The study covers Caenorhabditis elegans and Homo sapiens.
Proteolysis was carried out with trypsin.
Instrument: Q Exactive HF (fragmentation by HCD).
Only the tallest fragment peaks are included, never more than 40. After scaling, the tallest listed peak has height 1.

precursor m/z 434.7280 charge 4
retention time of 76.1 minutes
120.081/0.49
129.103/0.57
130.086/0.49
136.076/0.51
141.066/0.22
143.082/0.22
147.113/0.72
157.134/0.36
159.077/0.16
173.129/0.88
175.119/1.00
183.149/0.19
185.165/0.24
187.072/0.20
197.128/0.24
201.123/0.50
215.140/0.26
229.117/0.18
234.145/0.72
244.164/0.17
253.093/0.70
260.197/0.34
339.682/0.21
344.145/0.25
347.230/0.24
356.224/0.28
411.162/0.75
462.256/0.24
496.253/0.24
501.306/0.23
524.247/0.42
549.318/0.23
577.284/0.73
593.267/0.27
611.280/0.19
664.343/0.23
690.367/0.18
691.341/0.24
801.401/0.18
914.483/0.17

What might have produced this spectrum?
AAIVSNHELHDFVQR (prob. 99%)

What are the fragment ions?
120.081 (imm F), 143.082 (b2), 175.119 (y1), 549.318 (y4), 664.343 (y5), 691.341 (y11++), 801.401 (y6), 914.483 (y7)
Probably co-isolated: HDTGLSLDDISK (3+, m/z 434.22): 147.113 (y1), 234.145 (y2), 253.093 (b2), 347.230 (y3), 411.162 (b4), 462.256 (y4), 524.247 (b5), 577.284 (y5), 611.280 (b6), 690.367 (y6)